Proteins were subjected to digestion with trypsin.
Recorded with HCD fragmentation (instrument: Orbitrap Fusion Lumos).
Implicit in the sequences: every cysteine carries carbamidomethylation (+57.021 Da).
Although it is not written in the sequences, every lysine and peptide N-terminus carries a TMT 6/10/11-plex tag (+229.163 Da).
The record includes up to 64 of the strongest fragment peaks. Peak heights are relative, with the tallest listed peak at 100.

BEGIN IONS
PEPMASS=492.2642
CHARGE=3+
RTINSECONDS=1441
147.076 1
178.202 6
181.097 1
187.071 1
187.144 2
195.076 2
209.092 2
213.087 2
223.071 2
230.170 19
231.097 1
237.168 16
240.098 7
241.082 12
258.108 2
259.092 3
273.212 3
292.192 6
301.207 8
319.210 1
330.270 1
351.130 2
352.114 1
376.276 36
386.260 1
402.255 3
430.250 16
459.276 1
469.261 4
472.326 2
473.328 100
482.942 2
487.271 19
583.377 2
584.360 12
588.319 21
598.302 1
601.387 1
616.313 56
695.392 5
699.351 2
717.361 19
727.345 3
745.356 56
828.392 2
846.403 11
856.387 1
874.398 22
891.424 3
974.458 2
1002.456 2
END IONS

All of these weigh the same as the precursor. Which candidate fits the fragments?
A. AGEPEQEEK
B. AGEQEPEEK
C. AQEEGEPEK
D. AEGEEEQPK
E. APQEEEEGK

Pick D, AEGEEEQPK. How many b and y ions match? 3 for A, 3 for B, 2 for C, 11 for D and 2 for E.

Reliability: 99%
Peak labels:
187.071,int(EG)
230.170,cleaved tag
231.097,int(EE-28)
237.168,y2^2
240.098,int(EQ-18)
241.082,int(EE-18)
258.108,int(EQ)
259.092,int(EE)
273.212,a1
301.207,b1
376.276,y1
402.255,a2
430.250,b2
459.276,a3
469.261,b3-18
473.328,y2
487.271,b3
583.377,y3-18
584.360,y3-17
588.319,a4
598.302,b4-18
601.387,y3
616.313,b4
717.361,a5
727.345,b5-18
745.356,b5
846.403,a6
856.387,b6-18
874.398,b6
974.458,a7
1002.456,b7